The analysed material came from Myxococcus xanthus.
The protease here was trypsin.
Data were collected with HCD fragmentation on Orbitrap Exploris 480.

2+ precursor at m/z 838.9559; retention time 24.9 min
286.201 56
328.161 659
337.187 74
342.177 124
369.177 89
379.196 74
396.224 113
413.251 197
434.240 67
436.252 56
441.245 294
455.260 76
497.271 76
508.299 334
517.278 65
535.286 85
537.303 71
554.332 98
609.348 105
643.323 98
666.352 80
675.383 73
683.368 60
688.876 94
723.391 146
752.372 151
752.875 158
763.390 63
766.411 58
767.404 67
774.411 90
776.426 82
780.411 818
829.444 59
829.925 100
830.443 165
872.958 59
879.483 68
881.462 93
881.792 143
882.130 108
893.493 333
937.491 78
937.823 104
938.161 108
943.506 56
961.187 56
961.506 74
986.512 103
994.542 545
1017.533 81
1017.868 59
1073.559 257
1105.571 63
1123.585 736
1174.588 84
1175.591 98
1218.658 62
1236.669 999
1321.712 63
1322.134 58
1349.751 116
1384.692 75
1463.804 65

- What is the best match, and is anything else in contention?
  VNNILETIGNTPHVR - 0.99

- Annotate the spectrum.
  328.161 -> b3, 342.177 -> int(NNI), 413.251 -> a4, 441.245 -> b4, 455.260 -> int(NNIL), 508.299 -> y4, 537.303 -> b5-NH3, 554.332 -> b5, 609.348 -> y5, 666.352 -> b6-NH3, 675.383 -> y12++, 683.368 -> b6, 723.391 -> y6, 763.390 -> y7-NH3, 766.411 -> b7-H2O, 780.411 -> y7, 830.443 -> parent-NH3++, 893.493 -> y8, 937.491 -> b9-NH3, 994.542 -> y9, 1105.571 -> y10-H2O, 1123.585 -> y10, 1218.658 -> y11-H2O, 1236.669 -> y11, 1349.751 -> y12, 1463.804 -> y13